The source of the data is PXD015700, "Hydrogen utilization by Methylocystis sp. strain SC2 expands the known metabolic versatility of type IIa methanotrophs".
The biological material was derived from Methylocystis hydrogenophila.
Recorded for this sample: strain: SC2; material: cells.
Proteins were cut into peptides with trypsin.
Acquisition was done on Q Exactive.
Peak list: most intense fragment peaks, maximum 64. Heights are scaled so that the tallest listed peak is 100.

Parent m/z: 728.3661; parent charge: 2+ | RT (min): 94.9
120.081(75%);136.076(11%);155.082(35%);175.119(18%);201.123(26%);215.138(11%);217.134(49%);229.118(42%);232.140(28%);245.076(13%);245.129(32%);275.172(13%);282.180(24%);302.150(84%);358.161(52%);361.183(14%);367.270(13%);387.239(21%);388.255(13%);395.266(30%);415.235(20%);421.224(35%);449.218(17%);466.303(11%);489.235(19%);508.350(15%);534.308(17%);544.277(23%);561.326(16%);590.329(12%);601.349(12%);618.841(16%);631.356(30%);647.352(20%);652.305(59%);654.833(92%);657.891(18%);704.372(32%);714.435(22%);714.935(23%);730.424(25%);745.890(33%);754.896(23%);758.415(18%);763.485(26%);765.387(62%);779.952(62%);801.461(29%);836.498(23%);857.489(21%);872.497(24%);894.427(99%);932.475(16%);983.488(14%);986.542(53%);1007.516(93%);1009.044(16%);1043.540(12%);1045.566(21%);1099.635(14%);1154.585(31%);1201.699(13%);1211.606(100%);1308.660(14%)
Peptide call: FPGFLELYQEGR
Confidence: 0.99
Formula: C69H98N16O19
Calculated monoisotopic mass: 1454.7194 Da
Precursor mass error: -1.2 ppm
Explained intensity: 51%
Bond coverage: 10 of 11
Fragment assignments:
120.081(75%) (imm F);136.076(11%) (imm Y);155.082(35%) (internal-PG);175.119(18%) (y1);201.123(26%) (?);215.138(11%) (?);217.134(49%) (a2);229.118(42%) (?);232.140(28%) (y2);245.076(13%) (?);245.129(32%) (b2);275.172(13%) (?);282.180(24%) (?);302.150(84%) (b3);358.161(52%) (?);361.183(14%) (y3);367.270(13%) (?);387.239(21%) (?);388.255(13%) (?);395.266(30%) (?);415.235(20%) (internal-PGFL);421.224(35%) (a4);449.218(17%) (b4);466.303(11%) (?);489.235(19%) (?);508.350(15%) (?);534.308(17%) (?);544.277(23%) (internal-PGFLE);561.326(16%) (?);590.329(12%) (?);601.349(12%) (?);618.841(16%) (?);631.356(30%) (?);647.352(20%) (?);652.305(59%) (y5);654.833(92%) (y11 2+);657.891(18%) (?);704.372(32%) (?);714.435(22%) (?);714.935(23%) (?);730.424(25%) (?);745.890(33%) (?);754.896(23%) (?);758.415(18%) (?);763.485(26%) (?);765.387(62%) (y6);779.952(62%) (?);801.461(29%) (?);836.498(23%) (?);857.489(21%) (?);872.497(24%) (?);894.427(99%) (y7);932.475(16%) (?);983.488(14%) (?);986.542(53%) (?);1007.516(93%) (y8);1009.044(16%) (?);1043.540(12%) (?);1045.566(21%) (?);1099.635(14%) (?);1154.585(31%) (y9);1201.699(13%) (?);1211.606(100%) (y10);1308.660(14%) (y11)
Looks chimeric with: IDEINAAVGWLAGK/2 at m/z 728.89, with 229.118 (b2) | 275.172 (y3) | 358.161 (b3) | 388.255 (y4) | 631.356 (y6) | 730.424 (y7) | 801.461 (y8) | 872.497 (y9) | 986.542 (y10)